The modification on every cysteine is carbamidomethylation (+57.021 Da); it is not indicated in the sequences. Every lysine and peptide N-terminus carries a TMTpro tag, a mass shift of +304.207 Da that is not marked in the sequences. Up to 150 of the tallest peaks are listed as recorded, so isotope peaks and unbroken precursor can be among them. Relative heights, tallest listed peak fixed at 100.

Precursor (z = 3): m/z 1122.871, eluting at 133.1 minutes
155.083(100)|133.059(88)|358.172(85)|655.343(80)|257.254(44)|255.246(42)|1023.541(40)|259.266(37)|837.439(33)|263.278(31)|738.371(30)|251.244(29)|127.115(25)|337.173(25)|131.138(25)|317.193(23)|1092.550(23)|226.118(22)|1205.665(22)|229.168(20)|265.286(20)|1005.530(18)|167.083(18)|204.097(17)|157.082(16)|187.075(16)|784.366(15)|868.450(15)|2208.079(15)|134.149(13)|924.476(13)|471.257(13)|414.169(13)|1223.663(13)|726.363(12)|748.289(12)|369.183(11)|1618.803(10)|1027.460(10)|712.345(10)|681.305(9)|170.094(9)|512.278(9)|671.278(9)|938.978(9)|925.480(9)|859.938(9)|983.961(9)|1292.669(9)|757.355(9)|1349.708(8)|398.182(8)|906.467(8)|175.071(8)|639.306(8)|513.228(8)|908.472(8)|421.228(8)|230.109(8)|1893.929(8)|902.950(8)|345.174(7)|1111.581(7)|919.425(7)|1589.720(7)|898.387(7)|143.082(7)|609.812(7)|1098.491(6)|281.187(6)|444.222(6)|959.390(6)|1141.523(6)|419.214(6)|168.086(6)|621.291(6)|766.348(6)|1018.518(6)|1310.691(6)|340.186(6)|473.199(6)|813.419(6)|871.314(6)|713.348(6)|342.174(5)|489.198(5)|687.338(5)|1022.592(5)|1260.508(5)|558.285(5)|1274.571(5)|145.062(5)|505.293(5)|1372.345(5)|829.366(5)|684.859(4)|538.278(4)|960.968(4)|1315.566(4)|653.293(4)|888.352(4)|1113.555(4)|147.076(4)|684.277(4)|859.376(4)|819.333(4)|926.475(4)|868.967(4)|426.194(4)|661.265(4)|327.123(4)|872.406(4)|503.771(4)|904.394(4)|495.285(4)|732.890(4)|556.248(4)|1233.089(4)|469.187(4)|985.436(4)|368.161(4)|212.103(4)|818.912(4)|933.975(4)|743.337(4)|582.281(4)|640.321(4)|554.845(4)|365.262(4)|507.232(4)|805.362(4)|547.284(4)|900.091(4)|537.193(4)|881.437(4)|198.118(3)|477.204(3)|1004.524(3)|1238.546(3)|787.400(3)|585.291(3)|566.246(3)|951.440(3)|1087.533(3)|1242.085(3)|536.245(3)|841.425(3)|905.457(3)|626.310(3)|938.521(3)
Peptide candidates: {"CSSVVSVSLSGPGDVSAASSSPCASAPSLPGAN": 0.90}
Mods: only the fixed ones; Calculated monoisotopic mass: 3365.6040 Da; Intensity explained: 36%; Cleavages seen: 17 of 32; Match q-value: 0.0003; Precursor neutral mass: 3365.591 Da; Cleavage: one end was not made by the enzyme; Order taken from the database: C1-S3, S8-L9, G11-A17, A18-S19, P22-A24, P30-G31, A32-N33
Ion assignments: 358.172: y4; 655.343: y7; 1023.541: b7; 837.439: b5; 738.371: b4; 131.138: tag reporter; 1092.550: b8-H2O; 226.118: int PGA; 1205.665: b9-H2O; 1005.530: b7-H2O; 204.097: y2; 187.075: y2-NH3; 2208.079: b21-H2O; 134.149: tag reporter; 924.476: b6; 471.257: y5; 1223.663: b9; 726.363: y8; 1618.803: b14-H2O; 1027.460: y11-NH3; 925.480: b6 iso1; 1292.669: b10-H2O; 1349.708: b11-H2O; 906.467: b6-H2O; 639.306: b3; 1893.929: b17; 345.174: int SLSG; 1141.523: y12; 621.291: b3-H2O; 1310.691: b10; 813.419: y9; 558.285: y6; 1315.566: y14; 926.475: b6 iso2; 212.103: int GPG

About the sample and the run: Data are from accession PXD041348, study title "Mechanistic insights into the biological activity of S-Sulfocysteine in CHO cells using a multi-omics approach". The specimen is from Cricetulus griseus. The sample: run type: fraction series; strain: CHO-K1 GS; material: cells; extract: tryptic peptides, high pH reversed-phase fraction; fraction: fraction 3. Proteolysis was carried out with trypsin. These spectra were measured on timsTOF Pro.